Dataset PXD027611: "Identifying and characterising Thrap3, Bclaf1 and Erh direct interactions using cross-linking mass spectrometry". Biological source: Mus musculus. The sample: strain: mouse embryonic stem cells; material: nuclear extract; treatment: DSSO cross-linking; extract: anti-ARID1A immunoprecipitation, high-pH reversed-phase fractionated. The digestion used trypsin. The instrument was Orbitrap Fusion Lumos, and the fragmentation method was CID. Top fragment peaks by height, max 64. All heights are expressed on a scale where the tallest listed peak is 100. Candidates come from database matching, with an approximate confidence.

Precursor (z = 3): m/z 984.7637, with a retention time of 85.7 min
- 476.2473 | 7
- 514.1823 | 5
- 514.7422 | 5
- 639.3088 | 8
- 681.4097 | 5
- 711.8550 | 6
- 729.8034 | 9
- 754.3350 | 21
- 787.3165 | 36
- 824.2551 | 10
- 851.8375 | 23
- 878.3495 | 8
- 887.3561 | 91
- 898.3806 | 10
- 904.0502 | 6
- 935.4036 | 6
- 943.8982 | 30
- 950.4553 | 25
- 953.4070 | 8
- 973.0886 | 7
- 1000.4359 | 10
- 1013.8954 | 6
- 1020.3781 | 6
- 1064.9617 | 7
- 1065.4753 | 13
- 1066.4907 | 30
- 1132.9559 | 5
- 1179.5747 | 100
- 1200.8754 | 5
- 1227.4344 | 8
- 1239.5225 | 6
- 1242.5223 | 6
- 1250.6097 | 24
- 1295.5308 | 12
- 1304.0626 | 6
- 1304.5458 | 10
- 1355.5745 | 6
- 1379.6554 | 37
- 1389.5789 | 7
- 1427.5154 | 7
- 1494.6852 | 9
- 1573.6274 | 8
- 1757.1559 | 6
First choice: LEPEPEEEIIAEDYDDDPVDYEATR
Confidence in the match: 0.99
Other candidates: none in contention
Modified residues: none; Molecular formula: C127H186N28O53; Calculated mass: 2951.2720 Da; Mass error: -0.9 ppm; Cleavages seen: 15 of 24; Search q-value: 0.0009
Fragment matches:
ion	m/z
y4	476.2473
y5	639.3088
y6	754.3350
y8	950.4553
y9	1065.4753
y11	1295.5308
y12 2+	729.8034
y13	1573.6274
y13 2+	787.3165
y14 2+	851.8375
y15 2+	887.3561
y16 2+	943.8982
y17 2+	1000.4359
y18 2+	1064.9617
y21 2+	1242.5223
y23 2+	1355.5745
y23 3+	904.0502
b8	953.4070
b9	1066.4907
b10	1179.5747
b11	1250.6097
b12	1379.6554
b13	1494.6852
y15-H2O 2+	878.3495
b8-H2O	935.4036